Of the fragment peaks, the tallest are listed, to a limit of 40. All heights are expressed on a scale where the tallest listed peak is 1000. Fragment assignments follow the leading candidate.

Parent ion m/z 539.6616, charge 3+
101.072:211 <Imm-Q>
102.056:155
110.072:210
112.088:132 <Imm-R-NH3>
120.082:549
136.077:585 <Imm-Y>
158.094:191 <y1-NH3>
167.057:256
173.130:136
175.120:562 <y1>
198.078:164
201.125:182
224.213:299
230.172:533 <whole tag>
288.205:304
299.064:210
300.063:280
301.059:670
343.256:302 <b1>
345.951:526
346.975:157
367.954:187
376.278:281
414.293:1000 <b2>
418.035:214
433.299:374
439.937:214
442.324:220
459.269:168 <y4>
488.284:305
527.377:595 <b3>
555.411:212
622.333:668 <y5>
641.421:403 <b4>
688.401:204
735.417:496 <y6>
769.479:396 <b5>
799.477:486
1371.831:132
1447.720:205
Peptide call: [TMT6plex]-LAINQLLYNLGR (prob. 99%)
Elemental formula: C71[13C]4H126N19[15N]O19; Calculated monoisotopic mass: 1615.9613 Da; Mass error: +1.1 ppm; Protein: Aldehyde reductase, related to diketogulonate reductase (H16_A3186, Q0K6W0); Residues: 159-170; Organism: Cupriavidus necator; Residues the ladder does not order: N9-G11

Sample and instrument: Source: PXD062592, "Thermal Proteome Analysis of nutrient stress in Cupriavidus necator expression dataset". The sample originates from Cupriavidus necator H16. Conditions of this sample: strain: H16; material: cells. Digest: trypsin. Data acquired on Q Exactive. Fragments with a clear isotope pattern were recalculated as singly charged ions.